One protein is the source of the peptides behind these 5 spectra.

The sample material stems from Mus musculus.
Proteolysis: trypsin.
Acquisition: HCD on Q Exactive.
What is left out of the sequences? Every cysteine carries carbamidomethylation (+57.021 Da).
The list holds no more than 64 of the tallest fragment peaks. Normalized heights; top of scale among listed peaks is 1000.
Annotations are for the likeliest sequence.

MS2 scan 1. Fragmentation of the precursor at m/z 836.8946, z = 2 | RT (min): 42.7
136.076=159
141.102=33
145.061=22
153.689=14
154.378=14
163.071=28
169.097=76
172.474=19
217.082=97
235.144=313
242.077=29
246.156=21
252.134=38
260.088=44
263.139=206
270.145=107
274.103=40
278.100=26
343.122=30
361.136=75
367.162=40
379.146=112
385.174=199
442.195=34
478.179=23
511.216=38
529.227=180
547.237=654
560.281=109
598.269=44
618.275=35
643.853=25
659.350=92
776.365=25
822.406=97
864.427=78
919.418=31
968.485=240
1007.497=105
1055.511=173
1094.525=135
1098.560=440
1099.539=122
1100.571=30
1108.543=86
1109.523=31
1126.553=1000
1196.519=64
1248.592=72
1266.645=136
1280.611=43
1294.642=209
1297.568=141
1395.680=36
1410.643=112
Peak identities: y2 +GS at 163.071 | y3 +D at 278.100 | y4 +T at 379.146 | y6 +PA at 547.237 | y7 +A at 618.275 | y12 at 1196.519 | y13 +T at 1297.568 | y14 +L at 1410.643 | b2 +YV at 263.139 | b8 at 968.485 | b9 +S at 1055.511 | b10 +A at 1126.553 | b12 +PA at 1294.642 | b13 +T at 1395.680 | y2-H2O at 145.061 | y3-H2O at 260.088 | y4-H2O at 361.136 | y6-H2O at 529.227 | b10-H2O at 1108.543 | b10-NH3 at 1109.523 | a2 at 235.144 | a10 at 1098.560 | a12 at 1266.645 | int AP-CO at 141.102 | int AP at 169.097 | int TD at 217.082 | int PAT-H2O at 252.134 | int PAT at 270.145 | int DSA at 274.103 | int PATD at 385.174 | int PATDG at 442.195 | Y immonium at 136.076
Match: YVLTGRYDSAPATDGS - 99%

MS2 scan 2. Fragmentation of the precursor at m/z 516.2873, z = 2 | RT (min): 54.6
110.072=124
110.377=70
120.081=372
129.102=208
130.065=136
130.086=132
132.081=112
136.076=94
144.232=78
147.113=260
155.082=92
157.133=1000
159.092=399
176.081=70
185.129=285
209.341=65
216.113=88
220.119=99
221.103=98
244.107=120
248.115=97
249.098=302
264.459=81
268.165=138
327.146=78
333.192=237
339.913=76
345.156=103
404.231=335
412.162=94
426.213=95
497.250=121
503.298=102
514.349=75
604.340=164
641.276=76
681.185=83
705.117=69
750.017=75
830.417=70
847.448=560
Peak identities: y1 +K at 147.113 | y2 +W at 333.192 | y3 +A at 404.231 | y4 +V at 503.298 | y5 +T at 604.340 | y7 +GW at 847.448 | b2 +AL at 185.129 | y1-H2O at 129.102 | y1-NH3 at 130.086 | y7-NH3 at 830.417 | a2 at 157.133 | int GW-CO at 216.113 | int GW at 244.107 | int GWT-H2O at 327.146 | int GWT at 345.156 | W immonium at 159.092
Match: ALGWTVAWK - 99%

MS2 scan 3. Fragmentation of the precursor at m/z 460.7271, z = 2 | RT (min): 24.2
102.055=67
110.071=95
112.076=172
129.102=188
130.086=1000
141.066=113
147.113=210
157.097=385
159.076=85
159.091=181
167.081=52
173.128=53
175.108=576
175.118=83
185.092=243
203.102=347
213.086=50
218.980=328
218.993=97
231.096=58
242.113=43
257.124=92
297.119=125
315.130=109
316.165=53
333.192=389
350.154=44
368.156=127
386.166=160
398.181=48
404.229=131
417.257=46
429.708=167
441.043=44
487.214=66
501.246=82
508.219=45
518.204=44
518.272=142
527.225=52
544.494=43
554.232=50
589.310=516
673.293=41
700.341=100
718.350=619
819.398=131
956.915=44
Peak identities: y1 +K at 147.113 | y2 +W at 333.192 | y3 +A at 404.229 | y4 +N at 518.272 | y5 +A at 589.310 | y6 +E at 718.350 | y7 +T at 819.398 | b2 +TT at 203.102 | y1-H2O at 129.102 | y1-NH3 at 130.086 | y2-NH3 at 316.165 | y4-NH3 at 501.246 | y6-H2O at 700.341 | b2-H2O at 185.092 | a2 at 175.108 | int TE-H2O at 213.086 | int TE at 231.096 | int ANA at 257.124 | int EAN-H2O at 297.119 | int EAN at 315.130 | int EANA at 386.166 | E immonium at 102.055 | W immonium at 159.091
Match: TTEANAWK - 99%

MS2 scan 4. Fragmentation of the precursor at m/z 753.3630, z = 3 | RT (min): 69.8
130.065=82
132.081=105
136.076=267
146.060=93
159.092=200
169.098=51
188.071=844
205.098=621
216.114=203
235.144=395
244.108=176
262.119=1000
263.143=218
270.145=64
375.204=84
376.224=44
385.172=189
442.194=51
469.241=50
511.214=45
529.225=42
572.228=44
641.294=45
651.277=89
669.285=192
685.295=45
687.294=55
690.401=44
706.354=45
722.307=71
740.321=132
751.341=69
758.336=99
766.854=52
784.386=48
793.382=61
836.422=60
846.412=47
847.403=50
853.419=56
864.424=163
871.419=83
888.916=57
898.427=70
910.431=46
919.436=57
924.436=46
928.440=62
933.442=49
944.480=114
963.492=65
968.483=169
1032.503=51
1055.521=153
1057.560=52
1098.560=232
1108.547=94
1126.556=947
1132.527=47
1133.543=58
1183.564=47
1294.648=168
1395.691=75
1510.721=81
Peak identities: y1 +W at 205.098 | y2 +G at 262.119 | y3 +L at 375.204 | y12 at 1132.527 | b2 +YV at 263.143 | b3 +L at 376.224 | b6 +TGR at 690.401 | b8 +YD at 968.483 | b9 +S at 1055.521 | b10 +A at 1126.556 | b12 +PA at 1294.648 | b13 +T at 1395.691 | b14 +D at 1510.721 | y2-H2O at 244.108 | b7-NH3 at 836.422 | b10-H2O at 1108.547 | b17-H2O 2+ at 847.403 | b19-H2O 2+ at 933.442 | a2 at 235.144 | a10 at 1098.560 | int AP at 169.098 | int PAT at 270.145 | int PATD at 385.172 | int PATDG at 442.194 | int PATDGS at 529.225 | Y immonium at 136.076 | W immonium at 159.092
Match: YVLTGRYDSAPATDGSGTALGW - 99%

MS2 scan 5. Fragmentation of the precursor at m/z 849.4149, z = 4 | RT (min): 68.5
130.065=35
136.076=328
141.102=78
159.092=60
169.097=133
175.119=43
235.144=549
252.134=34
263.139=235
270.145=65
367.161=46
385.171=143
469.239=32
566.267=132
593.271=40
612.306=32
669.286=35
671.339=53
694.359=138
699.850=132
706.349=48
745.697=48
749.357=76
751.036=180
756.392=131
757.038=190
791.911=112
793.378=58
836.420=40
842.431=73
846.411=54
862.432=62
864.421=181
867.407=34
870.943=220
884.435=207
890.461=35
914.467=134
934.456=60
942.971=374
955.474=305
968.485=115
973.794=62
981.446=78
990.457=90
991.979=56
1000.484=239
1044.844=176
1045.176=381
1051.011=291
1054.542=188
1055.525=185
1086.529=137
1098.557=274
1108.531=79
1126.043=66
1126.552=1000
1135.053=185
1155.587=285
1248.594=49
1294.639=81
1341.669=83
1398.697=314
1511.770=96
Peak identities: y1 +R at 175.119 | y4 +NNY at 566.267 | y5 +K at 694.359 | y6 +W[Trp->Kynurenin] at 884.435 | y7 +A at 955.474 | y8 +V at 1054.542 | y9 +T at 1155.587 | y10 +W at 1341.669 | y10 2+ at 671.339 | y11 +G at 1398.697 | y11 2+ at 699.850 | y12 +L at 1511.770 | y12 2+ at 756.392 | y13 2+ +A at 791.911 | y14 2+ +T at 842.431 | y15 2+ +G at 870.943 | y16 2+ +S at 914.467 | y17 2+ +G at 942.971 | y18 2+ +D at 1000.484 | y19 2+ +T at 1051.011 | y20 2+ +A at 1086.529 | y21 2+ +P at 1135.053 | y21 3+ at 757.038 | y29 3+ at 1044.844 | b2 +YV at 263.139 | b8 at 968.485 | b9 +S at 1055.525 | b10 +A at 1126.552 | b11 2+ +P at 612.306 | b12 +A at 1294.639 | y6-NH3 at 867.407 | y15-NH3 2+ at 862.432 | y17-NH3 2+ at 934.456 | y18-NH3 2+ at 991.979 | y21-H2O 2+ at 1126.043 | b10-H2O at 1108.531 | a2 at 235.144 | a10 at 1098.557 | int AP-CO at 141.102 | int AP at 169.097 | int PAT-H2O at 252.134 | int PAT at 270.145 | int PATD at 385.171 | Y immonium at 136.076 | W immonium at 159.092 | y29 3+ isotope at 1045.176
Match: YVLTGRYDSAPATDGSGTALGWTVAW[Trp->Kynurenin]KNNYR - 90%

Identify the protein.
Streptavidin (P22629, Streptomyces avidinii).

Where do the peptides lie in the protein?
YVLTGRYDSAPATDGS (78-93), YVLTGRYDSAPATDGSGTALGW (78-99), YVLTGRYDSAPATDGSGTALGWTVAWKNNYR (78-108), ALGWTVAWK (96-104), TTEANAWK (138-145).

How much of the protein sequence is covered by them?
39 of its 183 residues (21%).